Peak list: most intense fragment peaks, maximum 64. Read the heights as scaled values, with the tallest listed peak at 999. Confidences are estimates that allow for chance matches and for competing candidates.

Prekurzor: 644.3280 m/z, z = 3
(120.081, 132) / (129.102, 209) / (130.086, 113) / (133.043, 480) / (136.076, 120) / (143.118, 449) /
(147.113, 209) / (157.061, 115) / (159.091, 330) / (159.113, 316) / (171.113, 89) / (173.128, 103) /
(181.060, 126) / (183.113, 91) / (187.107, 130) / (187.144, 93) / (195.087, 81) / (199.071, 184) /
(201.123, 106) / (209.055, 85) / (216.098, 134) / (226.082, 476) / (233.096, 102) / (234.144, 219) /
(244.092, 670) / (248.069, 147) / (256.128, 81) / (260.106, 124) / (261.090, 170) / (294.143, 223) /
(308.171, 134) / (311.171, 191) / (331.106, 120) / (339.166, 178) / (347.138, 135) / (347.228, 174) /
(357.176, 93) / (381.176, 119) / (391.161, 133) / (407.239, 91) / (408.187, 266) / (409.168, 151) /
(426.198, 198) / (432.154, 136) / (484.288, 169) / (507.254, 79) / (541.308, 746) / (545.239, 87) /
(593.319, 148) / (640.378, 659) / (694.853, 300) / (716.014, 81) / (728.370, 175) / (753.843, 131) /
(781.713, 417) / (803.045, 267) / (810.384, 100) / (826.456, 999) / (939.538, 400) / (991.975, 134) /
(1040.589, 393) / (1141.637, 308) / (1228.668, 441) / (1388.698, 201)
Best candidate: ENLSVC(+57.02)STTLWVGHLSK
Confidence: confident, 99%
Calculated mass: 1929.9618 Da; Error: +0.2 ppm; Explained intensity: 67%; Bond coverage: 14 of 16; Protein: Splicing factor, arginine/serine-rich 15 isoform X1 (LOC113505932, A0A7E5WVQ1); Location: 420-436; Observed mass: 1929.962 Da; Residues whose order the peaks leave open: E1-N2, S4-V5
Assigned peaks:
(120.081, 132) "?" / (129.102, 209) "y1-H2O" / (130.086, 113) "y1-NH3" / (133.043, 480) "imm(C(cam))" / (136.076, 120) "?" / (143.118, 449) "?" /
(147.113, 209) "y1" / (157.061, 115) "?" / (159.091, 330) "imm(W)" / (159.113, 316) "int(SV-CO)" / (171.113, 89) "?" / (173.128, 103) "int(LS-CO)" /
(181.060, 126) "?" / (183.113, 91) "int(LS-H2O)" / (187.107, 130) "int(SV)" / (187.144, 93) "?" / (195.087, 81) "int(GH)" / (199.071, 184) "?" /
(201.123, 106) "int(LS)" / (209.055, 85) "?" / (216.098, 134) "a2" / (226.082, 476) "b2-H2O" / (233.096, 102) "?" / (234.144, 219) "y2" /
(244.092, 670) "b2" / (248.069, 147) "int(C(+57.02)S)" / (256.128, 81) "?" / (260.106, 124) "int(VC(+57.02))" / (261.090, 170) "?" / (294.143, 223) "?" /
(308.171, 134) "int(GHL)" / (311.171, 191) "?" / (331.106, 120) "?" / (339.166, 178) "b3-H2O" / (347.138, 135) "int(SVC(+57.02))" / (347.228, 174) "y3" /
(357.176, 93) "b3" / (381.176, 119) "?" / (391.161, 133) "?" / (407.239, 91) "int(VGHL)" / (408.187, 266) "?" / (409.168, 151) "?" /
(426.198, 198) "b4-H2O" / (432.154, 136) "?" / (484.288, 169) "y4" / (507.254, 79) "?" / (541.308, 746) "y5" / (545.239, 87) "?" /
(593.319, 148) "?" / (640.378, 659) "y6" / (694.853, 300) "y12²⁺" / (716.014, 81) "?" / (728.370, 175) "?" / (753.843, 131) "?" /
(781.713, 417) "?" / (803.045, 267) "?" / (810.384, 100) "?" / (826.456, 999) "y7" / (939.538, 400) "y8" / (991.975, 134) "?" /
(1040.589, 393) "y9" / (1141.637, 308) "y10" / (1228.668, 441) "y11" / (1388.698, 201) "y12"

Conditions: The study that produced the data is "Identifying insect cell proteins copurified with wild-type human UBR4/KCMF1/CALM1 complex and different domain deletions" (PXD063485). organism=Trichoplusia ni. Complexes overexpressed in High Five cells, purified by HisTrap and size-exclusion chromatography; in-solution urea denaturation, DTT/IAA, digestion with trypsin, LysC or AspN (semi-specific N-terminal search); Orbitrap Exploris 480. Sample details: strain: High Five cells; material: purified recombinant human UBR4/KCMF1/CALM1 complex with copurified insect proteins; extract: HisTrap affinity and size-exclusion purification. Cleaved with trypsin. Run on Orbitrap Exploris 480, fragmented with HCD.